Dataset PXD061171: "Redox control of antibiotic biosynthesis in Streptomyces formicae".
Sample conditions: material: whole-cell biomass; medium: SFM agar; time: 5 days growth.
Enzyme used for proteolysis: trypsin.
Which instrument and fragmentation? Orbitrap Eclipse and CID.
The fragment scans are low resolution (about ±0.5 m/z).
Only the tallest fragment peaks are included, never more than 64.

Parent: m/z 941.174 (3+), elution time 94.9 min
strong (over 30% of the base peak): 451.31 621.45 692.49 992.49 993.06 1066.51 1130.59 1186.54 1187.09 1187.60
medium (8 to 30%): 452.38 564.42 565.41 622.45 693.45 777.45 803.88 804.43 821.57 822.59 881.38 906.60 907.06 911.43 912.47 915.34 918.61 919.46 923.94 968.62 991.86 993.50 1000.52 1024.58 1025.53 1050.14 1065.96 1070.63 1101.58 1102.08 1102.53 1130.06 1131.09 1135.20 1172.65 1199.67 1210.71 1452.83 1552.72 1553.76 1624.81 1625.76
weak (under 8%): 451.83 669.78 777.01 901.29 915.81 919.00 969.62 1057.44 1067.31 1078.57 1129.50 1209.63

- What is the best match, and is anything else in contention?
  [TMTpro]-GASEYVLGQELTAETFEAGIK[TMTpro], confident

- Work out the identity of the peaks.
  451.31  y1
564.42  y2
621.45  y3
692.49  y4
821.57  y5
968.62  y6
911.43  b6
1024.58  b7
1209.63  b9
669.78  b10^2+
1552.72  b12
777.01  b12^2+
1065.96  b17^2+
1129.50  b19^2+
1186.54  b20^2+
918.61  b15-18^2+
565.41  y2 isotope
622.45  y3 isotope
693.45  y4 isotope
969.62  y6 isotope
1553.76  b12 isotope